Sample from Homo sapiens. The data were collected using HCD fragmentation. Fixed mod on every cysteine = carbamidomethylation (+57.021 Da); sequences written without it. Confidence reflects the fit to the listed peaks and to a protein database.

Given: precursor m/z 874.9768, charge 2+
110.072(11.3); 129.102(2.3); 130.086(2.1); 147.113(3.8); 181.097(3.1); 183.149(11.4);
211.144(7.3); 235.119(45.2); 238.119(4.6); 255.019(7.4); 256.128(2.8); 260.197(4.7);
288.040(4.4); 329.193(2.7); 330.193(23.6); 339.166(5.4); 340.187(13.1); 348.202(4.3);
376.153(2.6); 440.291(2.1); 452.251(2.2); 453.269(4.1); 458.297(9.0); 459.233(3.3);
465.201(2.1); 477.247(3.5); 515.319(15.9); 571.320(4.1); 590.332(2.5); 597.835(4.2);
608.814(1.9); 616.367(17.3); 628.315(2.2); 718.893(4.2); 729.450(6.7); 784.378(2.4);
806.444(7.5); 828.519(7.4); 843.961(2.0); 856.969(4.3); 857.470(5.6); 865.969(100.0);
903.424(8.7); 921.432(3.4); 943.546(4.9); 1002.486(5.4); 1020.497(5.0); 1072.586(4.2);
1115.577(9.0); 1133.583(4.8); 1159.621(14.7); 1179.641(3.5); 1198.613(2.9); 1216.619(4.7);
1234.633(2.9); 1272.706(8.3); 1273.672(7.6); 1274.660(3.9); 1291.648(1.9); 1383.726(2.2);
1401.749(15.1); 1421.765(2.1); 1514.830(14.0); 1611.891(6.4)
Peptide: HPIEISEDVITGPTIK, confident
Modifications: none
Theoretical neutral mass: 1747.9356 Da
Mass error: +2.0 ppm
Identified fragments:
110.072(11.3) "H immonium"; 129.102(2.3) "y1-H2O"; 130.086(2.1) "y1-NH3"; 147.113(3.8) "y1"; 181.097(3.1) "unknown"; 183.149(11.4) "internal PI-CO";
211.144(7.3) "internal PI"; 235.119(45.2) "b2"; 238.119(4.6) "internal TGP-H2O"; 255.019(7.4) "unknown"; 256.128(2.8) "internal TGP"; 260.197(4.7) "y2";
288.040(4.4) "unknown"; 329.193(2.7) "unknown"; 330.193(23.6) "b3-H2O"; 339.166(5.4) "unknown"; 340.187(13.1) "internal PIE"; 348.202(4.3) "b3";
376.153(2.6) "unknown"; 440.291(2.1) "y4-H2O"; 452.251(2.2) "unknown"; 453.269(4.1) "internal PIEI"; 458.297(9.0) "y4"; 459.233(3.3) "b4-H2O";
465.201(2.1) "unknown"; 477.247(3.5) "b4"; 515.319(15.9) "y5"; 571.320(4.1) "unknown"; 590.332(2.5) "b5"; 597.835(4.2) "unknown";
608.814(1.9) "b11-H2O²⁺"; 616.367(17.3) "y6"; 628.315(2.2) "unknown"; 718.893(4.2) "unknown"; 729.450(6.7) "y7"; 784.378(2.4) "unknown";
806.444(7.5) "y15²⁺"; 828.519(7.4) "y8"; 843.961(2.0) "unknown"; 856.969(4.3) "unknown"; 857.470(5.6) "unknown"; 865.969(100.0) "precursor-H2O²⁺";
903.424(8.7) "b8-H2O"; 921.432(3.4) "b8"; 943.546(4.9) "y9"; 1002.486(5.4) "b9-H2O"; 1020.497(5.0) "b9"; 1072.586(4.2) "y10";
1115.577(9.0) "b10-H2O"; 1133.583(4.8) "b10"; 1159.621(14.7) "y11"; 1179.641(3.5) "unknown"; 1198.613(2.9) "unknown"; 1216.619(4.7) "b11-H2O";
1234.633(2.9) "b11"; 1272.706(8.3) "y12"; 1273.672(7.6) "unknown"; 1274.660(3.9) "unknown"; 1291.648(1.9) "b12"; 1383.726(2.2) "y13-H2O";
1401.749(15.1) "y13"; 1421.765(2.1) "unknown"; 1514.830(14.0) "y14"; 1611.891(6.4) "y15"